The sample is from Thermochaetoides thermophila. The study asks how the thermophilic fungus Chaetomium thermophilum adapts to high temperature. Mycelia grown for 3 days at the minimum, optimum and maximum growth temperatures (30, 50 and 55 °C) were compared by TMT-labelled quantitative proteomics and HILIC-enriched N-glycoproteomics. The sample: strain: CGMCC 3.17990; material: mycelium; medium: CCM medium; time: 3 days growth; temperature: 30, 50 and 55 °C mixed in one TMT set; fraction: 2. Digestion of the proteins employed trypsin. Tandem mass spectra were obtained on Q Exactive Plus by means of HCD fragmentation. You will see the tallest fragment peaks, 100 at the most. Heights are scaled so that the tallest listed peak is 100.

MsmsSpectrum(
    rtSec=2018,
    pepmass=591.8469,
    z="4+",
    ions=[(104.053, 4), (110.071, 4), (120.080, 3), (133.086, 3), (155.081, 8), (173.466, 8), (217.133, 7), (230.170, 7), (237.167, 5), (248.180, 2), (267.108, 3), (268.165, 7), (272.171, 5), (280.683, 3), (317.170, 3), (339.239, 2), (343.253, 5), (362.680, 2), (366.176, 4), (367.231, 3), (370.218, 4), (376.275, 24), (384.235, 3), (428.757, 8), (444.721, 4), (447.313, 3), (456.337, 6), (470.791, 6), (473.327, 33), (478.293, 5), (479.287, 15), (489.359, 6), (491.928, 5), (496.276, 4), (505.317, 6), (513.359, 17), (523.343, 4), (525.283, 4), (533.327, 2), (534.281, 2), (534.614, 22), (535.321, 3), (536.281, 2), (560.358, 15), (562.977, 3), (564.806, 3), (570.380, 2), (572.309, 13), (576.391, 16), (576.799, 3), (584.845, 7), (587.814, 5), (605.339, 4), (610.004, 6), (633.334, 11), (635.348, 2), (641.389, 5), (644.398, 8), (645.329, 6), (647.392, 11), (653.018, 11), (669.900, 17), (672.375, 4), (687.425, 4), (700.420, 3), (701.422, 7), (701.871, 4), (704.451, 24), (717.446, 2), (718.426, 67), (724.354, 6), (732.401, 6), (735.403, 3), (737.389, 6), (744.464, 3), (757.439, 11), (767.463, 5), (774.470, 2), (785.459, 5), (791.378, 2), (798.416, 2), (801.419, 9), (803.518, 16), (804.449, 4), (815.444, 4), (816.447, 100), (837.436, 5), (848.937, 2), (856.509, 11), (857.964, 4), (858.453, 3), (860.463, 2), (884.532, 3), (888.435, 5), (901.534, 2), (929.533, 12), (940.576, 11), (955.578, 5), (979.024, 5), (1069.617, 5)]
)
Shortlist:
  [TMT6plex]-LLGMGDIPGLVEHVQSLK[TMT6plex] - 99%
Modified residues: a TMT 6/10/11-plex tag on the N-terminus and a TMT 6/10/11-plex tag on K18 | Precursor mass error: -2.8 ppm | Explained intensity: 54% | Cleavages seen: 17 of 17 | Source protein: Signal recognition particle 54 kDa protein (CTHT_0050420, G0SD15) | Position in protein: 294-311
Peak identities: {"M immonium": 104.053, "H immonium": 110.071, "internal PG": 155.081, "cleaved tag": 230.170, "internal EH": 267.108, "internal IPG": 268.165, "b1": 343.253, "internal VEH": 366.176, "internal PGLV": 367.231, "y1": 376.275, "b2": 456.337, "y6(2+)": 470.791, "y11(3+)": 479.287, "y2": 489.359, "internal PGLVE": 496.276, "b3": 513.359, "y3": 576.391, "y8(2+)": 584.845, "internal PGLVEH": 633.334, "y9(2+)": 641.389, "b4": 644.398, "y10(2+)": 669.900, "y4-NH3": 687.425, "b5": 701.422, "y4": 704.451, "y11(2+)": 718.426, "y5": 803.518, "b6": 816.447, "a7": 901.534, "b7": 929.533, "y6": 940.576, "y7": 1069.617}
Looks chimeric with: [TMT6plex]-VAGAATGVVVASPSK[TMT6plex], 3+, precursor 591.36. Ions: y3 560.358, y4 647.392, b6 700.420, b7 757.439, b8 856.509, b9 955.578